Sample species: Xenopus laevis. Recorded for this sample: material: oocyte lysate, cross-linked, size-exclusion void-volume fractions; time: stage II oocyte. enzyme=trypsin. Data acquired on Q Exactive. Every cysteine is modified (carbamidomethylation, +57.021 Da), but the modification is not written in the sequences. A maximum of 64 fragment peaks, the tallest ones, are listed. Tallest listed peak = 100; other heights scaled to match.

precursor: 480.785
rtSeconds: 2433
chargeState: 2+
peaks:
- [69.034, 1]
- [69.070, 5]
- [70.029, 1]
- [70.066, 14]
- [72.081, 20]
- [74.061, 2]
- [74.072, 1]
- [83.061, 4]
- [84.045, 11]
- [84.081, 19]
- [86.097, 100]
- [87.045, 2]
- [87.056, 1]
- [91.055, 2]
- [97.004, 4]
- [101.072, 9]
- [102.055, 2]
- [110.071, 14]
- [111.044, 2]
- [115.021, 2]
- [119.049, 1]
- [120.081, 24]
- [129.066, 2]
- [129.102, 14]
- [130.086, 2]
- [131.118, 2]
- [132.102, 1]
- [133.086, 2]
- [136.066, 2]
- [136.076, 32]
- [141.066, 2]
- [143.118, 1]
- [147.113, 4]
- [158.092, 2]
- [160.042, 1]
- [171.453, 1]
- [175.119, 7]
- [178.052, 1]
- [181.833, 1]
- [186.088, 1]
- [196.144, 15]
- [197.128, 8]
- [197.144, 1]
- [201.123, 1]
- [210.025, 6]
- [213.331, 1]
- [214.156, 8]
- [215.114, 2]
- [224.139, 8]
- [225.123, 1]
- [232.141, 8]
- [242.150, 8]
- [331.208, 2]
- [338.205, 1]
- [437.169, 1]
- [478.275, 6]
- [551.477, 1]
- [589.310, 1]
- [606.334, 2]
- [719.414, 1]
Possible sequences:
1. QLLQFVGR (0.99)
Modified residues: none
Calculated monoisotopic mass: 959.5553 Da
Explained intensity: 55%
Protein: Piwi-like protein 1 (XELAEV_18014073mg, A0A974DSV2)
Species: Xenopus laevis
Stretches of unproven order: Q1-L2
Peaks accounted for:
| m/z | ion |
|---|---|
| 86.097 | immonium L/I |
| 120.081 | immonium F |
| 72.081 | immonium V |
| 84.045 | immonium Q-NH3 |
| 101.072 | a1+ |
| 232.141 | y2+ |
| 214.156 | a2+ |
| 242.150 | b2+ |
| 224.139 | b2-H2O+ |
| 175.119 | y1+ |
| 478.275 | y4+ |
| 158.092 | y1-NH3+ |
| 606.334 | y5+ |
| 331.208 | y3+ |
| 215.114 | y2-NH3+ |
| 338.205 | b3-NH3+ |
| 589.310 | y5-NH3+ |
| 719.414 | y6+ |
| 225.123 | b2-NH3+ |